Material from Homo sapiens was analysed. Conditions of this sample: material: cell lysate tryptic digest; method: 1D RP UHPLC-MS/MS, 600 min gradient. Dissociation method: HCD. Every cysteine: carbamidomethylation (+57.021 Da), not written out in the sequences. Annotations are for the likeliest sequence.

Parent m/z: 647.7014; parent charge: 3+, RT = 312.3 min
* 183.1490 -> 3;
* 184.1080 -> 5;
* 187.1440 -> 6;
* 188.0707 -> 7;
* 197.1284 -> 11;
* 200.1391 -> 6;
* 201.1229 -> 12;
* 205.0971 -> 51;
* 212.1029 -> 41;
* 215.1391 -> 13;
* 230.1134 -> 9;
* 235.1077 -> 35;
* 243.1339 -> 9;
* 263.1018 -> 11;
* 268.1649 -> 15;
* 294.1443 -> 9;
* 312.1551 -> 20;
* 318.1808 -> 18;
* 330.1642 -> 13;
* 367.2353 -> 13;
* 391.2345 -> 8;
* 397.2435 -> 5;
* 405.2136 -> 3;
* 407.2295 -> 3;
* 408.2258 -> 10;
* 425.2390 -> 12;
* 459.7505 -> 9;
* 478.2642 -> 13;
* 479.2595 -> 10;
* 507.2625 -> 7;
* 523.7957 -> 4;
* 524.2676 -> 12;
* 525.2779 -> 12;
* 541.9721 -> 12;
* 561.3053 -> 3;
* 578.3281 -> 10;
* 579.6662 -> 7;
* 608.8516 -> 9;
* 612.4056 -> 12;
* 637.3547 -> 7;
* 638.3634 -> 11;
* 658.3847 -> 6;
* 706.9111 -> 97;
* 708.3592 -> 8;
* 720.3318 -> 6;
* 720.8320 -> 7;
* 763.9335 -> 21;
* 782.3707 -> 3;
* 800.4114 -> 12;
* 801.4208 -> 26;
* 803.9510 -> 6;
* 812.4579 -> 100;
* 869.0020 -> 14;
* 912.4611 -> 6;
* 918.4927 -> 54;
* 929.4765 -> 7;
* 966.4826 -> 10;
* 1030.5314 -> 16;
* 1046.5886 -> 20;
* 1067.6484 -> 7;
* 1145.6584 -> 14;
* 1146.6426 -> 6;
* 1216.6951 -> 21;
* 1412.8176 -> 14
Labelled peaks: 184.1080 internal PN-CO, 187.1440 internal LT-CO, 197.1284 internal PV, 205.0971 b2, 212.1029 internal PN, 215.1391 internal LT, 268.1649 internal PVA, 318.1808 b3, 367.2353 internal PVAV, 391.2345 y3, 408.2258 internal PNPV, 459.7505 y8++, 478.2642 y4, 479.2595 internal PNPVA, 523.7957 y9++, 541.9721 y15+++, 578.3281 internal PNPVAV, 579.6662 y16+++, 608.8516 y11++, 658.3847 y12++, 706.9111 y13++, 708.3592 y6, 763.9335 y14++, 803.9510 y15-NH3++, 812.4579 y15++, 869.0020 y16++, 918.4927 y8, 1046.5886 y9, 1145.6584 y10, 1216.6951 y11, 1412.8176 y13
Top candidate: GFLPNPVAVKPLTESPFK
Confidence: 0.99
Modifications: none
Elemental formula: C93H145N21O24
Monoisotopic mass: 1940.0771 Da
Mass error: +2.7 ppm
Intensity explained: 66%
From protein: Nuclear pore complex protein Nup98-Nup96 (NUP98, P52948)
Residues: 1178-1195
Stretches of unproven order: G1-F2, P11-L12, T13-E14, P16-K18